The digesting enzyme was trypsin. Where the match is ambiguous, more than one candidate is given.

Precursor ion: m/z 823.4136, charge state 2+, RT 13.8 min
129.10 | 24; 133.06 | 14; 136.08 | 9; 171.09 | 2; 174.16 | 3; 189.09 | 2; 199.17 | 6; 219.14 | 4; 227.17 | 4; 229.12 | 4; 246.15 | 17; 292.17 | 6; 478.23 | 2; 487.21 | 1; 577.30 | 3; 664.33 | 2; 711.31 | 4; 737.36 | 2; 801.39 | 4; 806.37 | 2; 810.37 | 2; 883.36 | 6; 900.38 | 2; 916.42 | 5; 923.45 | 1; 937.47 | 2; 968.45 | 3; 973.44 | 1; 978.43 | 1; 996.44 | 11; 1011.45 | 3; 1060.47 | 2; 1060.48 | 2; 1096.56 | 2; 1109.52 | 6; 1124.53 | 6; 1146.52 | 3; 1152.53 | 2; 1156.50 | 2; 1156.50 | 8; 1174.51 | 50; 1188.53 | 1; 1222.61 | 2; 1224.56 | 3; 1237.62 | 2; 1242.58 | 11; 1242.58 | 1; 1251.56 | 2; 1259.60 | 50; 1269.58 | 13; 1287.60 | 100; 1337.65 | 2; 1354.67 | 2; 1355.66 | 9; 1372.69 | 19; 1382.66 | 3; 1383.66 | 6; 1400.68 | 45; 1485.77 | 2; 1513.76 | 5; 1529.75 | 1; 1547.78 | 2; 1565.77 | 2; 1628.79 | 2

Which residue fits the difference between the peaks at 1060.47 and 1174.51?
Observed 114.04, residue mass 114.04, matched to asparagine (N).

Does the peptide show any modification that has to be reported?
Modifications to report: none.

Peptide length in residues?
Number of residues: 15.

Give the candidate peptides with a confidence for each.
YKGEVSHDGSNLIIN
Est. probability: 0.98
Alternative assignments: none in contention

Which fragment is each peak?
133.06 -> y1 | 136.08 -> imm. Y | 227.17 -> internal LI | 229.12 -> y2-NH3 | 246.15 -> y2 | 292.17 -> b2 | 478.23 -> b4 | 577.30 -> b5 | 664.33 -> b6 | 801.39 -> b7 | 916.42 -> b8 | 973.44 -> b9 | 1060.47 -> b10 | 1146.52 -> a11 | 1156.50 -> b11-H2O | 1174.51 -> b11 | 1259.60 -> a12 | 1269.58 -> b12-H2O | 1287.60 -> b12 | 1354.67 -> y13 | 1372.69 -> a13 | 1382.66 -> b13-H2O | 1383.66 -> b13-NH3 | 1400.68 -> b13 | 1485.77 -> a14 | 1513.76 -> b14

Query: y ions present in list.
y1, y2 and y13.

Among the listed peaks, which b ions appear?
b2, b4, b5, b6, b7, b8, b9, b10, b11, b12, b13 and b14.